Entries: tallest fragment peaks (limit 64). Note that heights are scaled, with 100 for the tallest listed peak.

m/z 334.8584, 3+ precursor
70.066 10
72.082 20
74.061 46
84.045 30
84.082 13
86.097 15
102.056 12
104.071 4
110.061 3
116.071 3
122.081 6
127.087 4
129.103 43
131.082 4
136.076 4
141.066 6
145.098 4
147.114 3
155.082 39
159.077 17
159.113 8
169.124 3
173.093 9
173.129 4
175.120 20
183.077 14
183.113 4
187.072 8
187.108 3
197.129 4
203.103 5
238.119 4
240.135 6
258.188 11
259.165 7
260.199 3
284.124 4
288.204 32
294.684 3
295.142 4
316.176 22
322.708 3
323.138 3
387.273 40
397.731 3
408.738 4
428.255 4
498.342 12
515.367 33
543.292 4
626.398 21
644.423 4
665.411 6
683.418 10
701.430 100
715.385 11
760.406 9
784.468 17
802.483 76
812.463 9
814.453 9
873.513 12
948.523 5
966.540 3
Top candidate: EATGEKVLR - 0.99
Molecular formula: C42H75N13O15; Theoretical neutral mass: 1001.5506 Da; Mass error: +2.8 ppm; Cleavages seen: 8 of 8; Organism: Homo sapiens; Order taken from the database: none
Peaks accounted for: y1 = 175.120, y2 = 288.204, y3 = 387.273, y4 = 515.367, y4++ = 258.188, y5++ = 322.708, y6 = 701.430, y7 = 802.483, y8 = 873.513, y4-NH3 = 498.342, y5-H2O = 626.398, y6-H2O = 683.418, y7-H2O = 784.468, y8-H2O++ = 428.255, b2-H2O = 183.077, b3-H2O = 284.124, a1 = 102.056, a2 = 173.093, int TG-CO = 131.082, int TG-H2O = 141.066, int TG = 159.077, int GE = 187.072, imm(V) = 72.082, imm(T) = 74.061, imm(E-H2O) = 84.045, imm(K-NH3) = 84.082, imm(L/I) = 86.097

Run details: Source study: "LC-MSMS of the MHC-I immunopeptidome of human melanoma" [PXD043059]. The sample originates from Homo sapiens. Conditions of this sample: extract: MHC class I immunoprecipitated peptides. Take into account that no protease digestion was applied to these peptides. The measurements were made on orbitrap.